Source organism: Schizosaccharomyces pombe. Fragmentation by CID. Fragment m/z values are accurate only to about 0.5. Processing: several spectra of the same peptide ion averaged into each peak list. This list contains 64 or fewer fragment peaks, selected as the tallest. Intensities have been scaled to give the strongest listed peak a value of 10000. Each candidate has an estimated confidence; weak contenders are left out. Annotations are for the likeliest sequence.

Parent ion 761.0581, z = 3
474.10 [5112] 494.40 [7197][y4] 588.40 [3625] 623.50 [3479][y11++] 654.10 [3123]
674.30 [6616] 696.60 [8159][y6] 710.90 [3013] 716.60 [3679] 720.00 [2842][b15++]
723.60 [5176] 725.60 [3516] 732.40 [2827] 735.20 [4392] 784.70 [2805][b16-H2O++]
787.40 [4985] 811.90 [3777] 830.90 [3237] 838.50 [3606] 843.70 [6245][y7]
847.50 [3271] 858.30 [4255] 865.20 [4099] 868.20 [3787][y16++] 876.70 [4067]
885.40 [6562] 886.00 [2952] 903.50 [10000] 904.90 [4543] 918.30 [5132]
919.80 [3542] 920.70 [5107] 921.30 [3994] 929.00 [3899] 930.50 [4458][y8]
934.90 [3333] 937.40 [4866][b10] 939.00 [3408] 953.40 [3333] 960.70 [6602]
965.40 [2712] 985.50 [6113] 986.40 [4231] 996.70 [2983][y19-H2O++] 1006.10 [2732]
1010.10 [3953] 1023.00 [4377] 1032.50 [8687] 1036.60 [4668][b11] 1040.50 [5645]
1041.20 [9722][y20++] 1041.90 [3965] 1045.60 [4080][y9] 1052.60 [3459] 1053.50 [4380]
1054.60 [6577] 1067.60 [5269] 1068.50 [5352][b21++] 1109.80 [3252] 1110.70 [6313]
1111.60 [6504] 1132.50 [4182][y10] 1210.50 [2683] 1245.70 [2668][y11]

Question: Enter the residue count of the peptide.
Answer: A total of 22 residues.

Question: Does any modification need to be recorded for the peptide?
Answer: No reportable modification.

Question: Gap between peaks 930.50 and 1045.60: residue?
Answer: gap=115.10; residue=aspartate (D); residue mass=115.03

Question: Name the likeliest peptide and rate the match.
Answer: SLASSTGGYLVLSDSFTTSIFK, 99%

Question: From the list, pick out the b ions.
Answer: b10, b11, b15 and b21.

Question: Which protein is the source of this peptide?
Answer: Protein transport protein sec23-1 (sec231, O74873), residues 358 to 379.

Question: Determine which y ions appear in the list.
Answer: y4, y6, y7, y8, y9, y10, y11, y16 and y20.

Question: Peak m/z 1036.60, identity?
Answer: Peak m/z 1036.60 -> b11: the first 11 residues (SLASSTGGYLV), charge 1+.